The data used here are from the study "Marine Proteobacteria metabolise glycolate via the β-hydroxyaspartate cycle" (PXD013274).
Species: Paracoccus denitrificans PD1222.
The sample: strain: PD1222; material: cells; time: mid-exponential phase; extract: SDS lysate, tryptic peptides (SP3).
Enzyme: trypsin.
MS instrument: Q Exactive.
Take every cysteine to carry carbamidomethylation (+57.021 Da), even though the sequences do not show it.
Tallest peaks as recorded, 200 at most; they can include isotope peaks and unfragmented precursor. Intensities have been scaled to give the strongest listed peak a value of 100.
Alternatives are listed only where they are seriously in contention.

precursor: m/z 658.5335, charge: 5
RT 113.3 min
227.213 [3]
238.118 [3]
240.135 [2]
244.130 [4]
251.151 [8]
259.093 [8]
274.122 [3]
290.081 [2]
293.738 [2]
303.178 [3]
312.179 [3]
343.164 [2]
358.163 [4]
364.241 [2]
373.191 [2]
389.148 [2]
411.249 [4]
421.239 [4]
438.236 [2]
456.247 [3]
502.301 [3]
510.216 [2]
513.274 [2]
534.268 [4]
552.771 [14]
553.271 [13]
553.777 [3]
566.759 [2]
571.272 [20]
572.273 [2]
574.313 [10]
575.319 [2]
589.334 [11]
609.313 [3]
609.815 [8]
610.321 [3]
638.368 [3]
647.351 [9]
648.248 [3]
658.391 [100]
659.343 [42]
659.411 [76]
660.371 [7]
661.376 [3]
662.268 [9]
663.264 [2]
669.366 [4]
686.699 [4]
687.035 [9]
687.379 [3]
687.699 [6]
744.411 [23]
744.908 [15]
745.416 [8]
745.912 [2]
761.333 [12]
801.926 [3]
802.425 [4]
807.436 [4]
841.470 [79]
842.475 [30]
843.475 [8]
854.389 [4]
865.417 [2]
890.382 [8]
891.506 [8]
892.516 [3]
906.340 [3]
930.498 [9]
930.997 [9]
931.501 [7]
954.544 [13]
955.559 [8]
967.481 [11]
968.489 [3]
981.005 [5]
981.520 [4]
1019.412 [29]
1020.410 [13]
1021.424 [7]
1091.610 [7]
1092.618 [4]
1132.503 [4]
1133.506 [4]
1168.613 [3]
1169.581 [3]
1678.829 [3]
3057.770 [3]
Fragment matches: 312.179 = y2+ +HR, 411.249 = y3+ +V, 574.313 = y4+ +Y, 744.411 = y6+ +GI, 841.470 = y7+ +P, 421.239 = y7++, 954.544 = y8+ +L, 1091.610 = y9+ +H, 638.368 = y11++ +AI, 801.926 = y14++ +DPD, 930.498 = y17++ +GSL, 981.005 = y18++ +T, 686.699 = y19+++ +P, 274.122 = b2+ +IC, 373.191 = b3+ +V, 662.268 = b5+ +CE, 761.333 = b6+ +V, 890.382 = b7+ +E, 1019.412 = b8+ +E, 1132.503 = b9+ +I, 687.379 = y12-NH3++, 251.151 = int IH, 259.093 = int EE, 290.081 = int CE, 343.164 = int PTGS, 358.163 = int EVE, 389.148 = int VCE, 456.247 = int PTGSL, 534.268 = int PDAIH, 571.272 = int PTGSLD, 647.351 = int PDAIHL, 572.273 = int PTGSLD iso1, 575.319 = y4+ iso1, 687.035 = y19+++ iso1, 745.416 = y6+ iso1, 802.425 = y14++ iso1, 842.475 = y7+ iso1, 843.475 = y7+ iso2, 930.997 = y17++ iso1, 931.501 = y17++ iso2, 1020.410 = b8+ iso1, 1092.618 = y9+ iso1, 1133.506 = b9+ iso1
Proposed peptide: ICVCEVEEIVPTGSLDPDAIHLPGIYVHR [0.99]
Mods: only the fixed ones | Matched intensity: 49% | Cleavages seen: 19 of 28 | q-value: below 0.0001 | Species: Paracoccus denitrificans | Observed mass: 3287.631 Da
Apparently also in the isolation window: FPDLPVIEGAEFASGAAGVK [z=3] - 502.301 = y6+, 589.334 = y7+, 660.371 = y8+, 669.366 = b6+, 807.436 = y9+